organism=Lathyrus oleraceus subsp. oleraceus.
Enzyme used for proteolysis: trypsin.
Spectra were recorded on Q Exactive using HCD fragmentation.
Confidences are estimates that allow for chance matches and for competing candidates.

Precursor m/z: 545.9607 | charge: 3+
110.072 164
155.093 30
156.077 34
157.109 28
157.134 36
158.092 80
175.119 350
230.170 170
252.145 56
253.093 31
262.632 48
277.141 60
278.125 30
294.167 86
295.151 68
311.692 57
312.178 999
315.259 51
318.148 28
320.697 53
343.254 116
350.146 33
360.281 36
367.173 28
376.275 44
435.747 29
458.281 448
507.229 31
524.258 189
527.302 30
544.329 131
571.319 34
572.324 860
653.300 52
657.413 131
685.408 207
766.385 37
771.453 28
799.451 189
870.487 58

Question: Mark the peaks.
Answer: 175.119 (y1 +R), 312.178 (y2 +H), 524.258 (y4 +PD), 262.632 (y4 2+), 653.300 (y5 +E), 766.385 (y6 +L), 343.254 (b1 +[TMT6plex]-L), 458.281 (b2 +D), 572.324 (b3 +N), 685.408 (b4 +I), 799.451 (b5 +N), 870.487 (b6 +A), 157.109 (y1-H2O), 158.092 (y1-NH3), 294.167 (y2-H2O), 295.151 (y2-NH3), 507.229 (y4-NH3), 318.148 (y5-H2O 2+), 315.259 (a1), 544.329 (a3), 657.413 (a4), 771.453 (a5), 253.093 (internal DH), 350.146 (internal PDH), 110.072 (H immonium), 230.170 (whole tag)

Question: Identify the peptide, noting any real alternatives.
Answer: [TMT6plex]-LDNINALEPDHR
Chance of being right: 99%
Lower-ranked matches: none in contention

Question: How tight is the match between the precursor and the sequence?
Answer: From the calculated m/z, 545.9599, an error of +1.4 ppm follows.

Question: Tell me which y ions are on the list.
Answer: y1, y2, y4, y5 and y6.